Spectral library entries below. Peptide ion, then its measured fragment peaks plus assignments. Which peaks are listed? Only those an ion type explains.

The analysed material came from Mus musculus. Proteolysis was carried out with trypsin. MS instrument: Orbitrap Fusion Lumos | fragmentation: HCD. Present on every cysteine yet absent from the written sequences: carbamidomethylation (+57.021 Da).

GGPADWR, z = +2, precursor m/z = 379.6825
159.0911 9 Imm-W
175.1191 55 y1
212.1034 8 b3
284.1256 8 int(PAD)
322.6607 46 y5 2+
361.1982 100 y2
476.2242 23 y3
547.2632 42 y4
644.3189 13 y5
Estimated probability: 0.99

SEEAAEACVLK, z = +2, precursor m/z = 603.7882
129.1019 100 y1-H2O
147.1124 83 y1
189.0870 97 a2
217.0816 75 b2
260.1958 44 y2
346.1250 44 b3
590.3284 59 y5
594.7781 54 precursor-H2O 2+
719.3731 46 y6
790.4066 61 y7
861.4403 53 y8
Estimated probability: 0.99